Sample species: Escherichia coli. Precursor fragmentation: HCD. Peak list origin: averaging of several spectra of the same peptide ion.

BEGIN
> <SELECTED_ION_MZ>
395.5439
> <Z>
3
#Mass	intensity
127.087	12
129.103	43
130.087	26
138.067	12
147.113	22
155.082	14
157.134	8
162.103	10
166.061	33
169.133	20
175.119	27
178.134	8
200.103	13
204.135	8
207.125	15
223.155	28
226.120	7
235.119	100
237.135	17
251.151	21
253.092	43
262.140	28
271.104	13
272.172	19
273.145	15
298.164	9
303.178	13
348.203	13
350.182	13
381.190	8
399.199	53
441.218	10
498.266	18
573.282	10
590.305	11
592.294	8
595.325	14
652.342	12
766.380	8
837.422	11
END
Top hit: PHIANGPVHDK, 99%
PTMs: none
Bond coverage: 9 of 10
Protein: Uncharacterized protein YjjI (yjjI, P37342)
Protein positions: 214-224
Species: Escherichia coli
Order taken from the database: P1-H2
Explained peaks: 235.119 [b2], 399.199 [y3], 253.092 [internal HD], 129.103 [y1-18], 262.140 [y2], 223.155 [internal HI-28], 130.087 [y1-17], 147.113 [y1], 251.151 [internal HI], 498.266 [y4], 237.135 [internal VH], 207.125 [a2], 155.082 [internal GP], 595.325 [y5], 348.203 [b3], 200.103 [y3^2], 652.342 [y6], 127.087 [internal GP-28], 590.305 [b6], 837.422 [y8], 573.282 [b6-17], 298.164 [y5^2], 381.190 [y3-18], 766.380 [y7]